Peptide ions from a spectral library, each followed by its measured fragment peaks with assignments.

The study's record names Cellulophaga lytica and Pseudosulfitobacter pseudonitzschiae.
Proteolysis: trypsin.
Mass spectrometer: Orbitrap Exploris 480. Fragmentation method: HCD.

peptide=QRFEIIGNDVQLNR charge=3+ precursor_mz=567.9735
120.081 6 immonium F
129.103 9
130.087 6
136.076 9
143.118 9
145.097 14
147.113 23
155.082 6
171.113 29
173.092 16
201.124 6
212.104 9
226.157 5
227.138 6
228.135 6
254.151 15
260.198 8
272.162 22
287.099 7 int. GND
289.164 4 y2
297.193 14
325.186 18
329.182 10
331.235 9
341.147 5
343.200 10
363.166 6
396.265 5
396.737 5
397.242 6
402.247 15 y3
414.272 5
424.256 9
434.204 8
473.773 24
478.304 8
502.283 52
513.282 7 y4-NH3
530.307 36 y4
533.277 7
536.812 6
558.825 25
561.279 26 b4
592.349 14
629.371 16 y5
646.357 5
674.363 45 b5
693.394 100
744.392 11 y6
759.440 4
787.448 16 b6
792.462 83
840.434 5 y7-H2O
844.473 16 b7
857.456 6
858.452 16 y7
863.500 52
898.442 8 y8-NH3
915.466 21 y8
964.550 19
1003.544 13
1004.566 9
1021.571 68
1073.547 10 b9
Confidence: high

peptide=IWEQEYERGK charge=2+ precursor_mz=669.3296
101.071 2 immonium Q
115.391 3
129.102 10 y1-H2O
130.065 5
130.086 2 y1-NH3
132.081 3
136.075 3 immonium Y
141.102 35
147.113 9 y1
159.092 9 immonium W
185.165 2
187.087 7
219.080 3
247.075 11
258.109 2 int. EQ
272.176 30 a2
278.152 5
300.171 34 b2
310.177 18
316.130 7 int. WE
360.159 17
360.236 6 y3
372.189 3
373.188 3
392.145 4
393.179 3
423.260 6
429.215 6 b3
444.189 2 int. WEQ
446.224 3 y7-H2O²⁺
446.711 5 y7-NH3²⁺
455.224 4 y7²⁺
489.281 5 y4
502.230 3
510.742 11 y8-H2O²⁺
519.745 11 y8²⁺
520.253 6
523.220 2
554.302 6
557.273 2 b4
572.295 2
595.270 2
604.271 17 y9-NH3²⁺
605.341 3
612.786 49 y9²⁺
651.280 7
652.343 22 y5
659.830 3
660.326 6 precursor-H2O²⁺
660.818 5 precursor-NH3²⁺
763.365 3
781.382 24 y6
833.435 3
891.426 4 y7-H2O
892.419 8 y7-NH3
909.443 47 y7
910.434 13
1003.447 4
1020.472 12 y8-H2O
1021.459 10 y8-NH3
1023.477 3
1038.199 2
1038.486 100 y8
1224.565 20 y9
Confidence: high